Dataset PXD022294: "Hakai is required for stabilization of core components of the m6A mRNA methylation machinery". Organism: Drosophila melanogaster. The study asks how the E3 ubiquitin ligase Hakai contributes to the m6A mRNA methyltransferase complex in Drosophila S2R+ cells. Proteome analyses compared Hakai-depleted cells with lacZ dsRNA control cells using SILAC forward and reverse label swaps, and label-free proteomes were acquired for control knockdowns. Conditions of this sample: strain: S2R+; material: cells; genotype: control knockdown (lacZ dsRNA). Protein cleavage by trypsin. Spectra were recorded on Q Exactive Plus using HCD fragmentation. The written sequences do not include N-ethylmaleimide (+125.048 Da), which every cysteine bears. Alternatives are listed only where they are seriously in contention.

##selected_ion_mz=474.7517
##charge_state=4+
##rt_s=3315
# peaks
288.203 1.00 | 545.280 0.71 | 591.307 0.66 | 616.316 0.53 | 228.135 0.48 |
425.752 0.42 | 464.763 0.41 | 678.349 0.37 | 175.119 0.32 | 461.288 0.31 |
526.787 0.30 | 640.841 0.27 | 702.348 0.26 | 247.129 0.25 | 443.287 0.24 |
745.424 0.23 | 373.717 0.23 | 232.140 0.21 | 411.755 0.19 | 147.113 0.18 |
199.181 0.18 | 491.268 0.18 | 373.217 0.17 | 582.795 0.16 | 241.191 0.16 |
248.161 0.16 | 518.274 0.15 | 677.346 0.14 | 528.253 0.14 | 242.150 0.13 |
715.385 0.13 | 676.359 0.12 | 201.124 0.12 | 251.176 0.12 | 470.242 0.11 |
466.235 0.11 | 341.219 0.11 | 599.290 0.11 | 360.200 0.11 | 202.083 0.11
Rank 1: LQKHQAFQAEVAANQGR, 99%
Modifications: none
Theoretical neutral mass: 1894.9762 Da
Mass error: +0.8 ppm
Matched intensity: 41%
Backbone bonds with an ion: 9 of 16
Protein match: Karst, isoform E (kst, A8JNJ6)
Identified fragments: 175.119 y1 | 232.140 y2 | 242.150 b2 | 360.200 y3 | 491.268 b8++ | 518.274 b9-NH3++ | 526.787 b9++ | 528.253 y5-NH3 | 545.280 y5 | 582.795 b10-NH3++ | 591.307 b10++ | 599.290 y6-NH3 | 616.316 y6 | 640.841 b11++ | 676.359 b12++ | 715.385 y7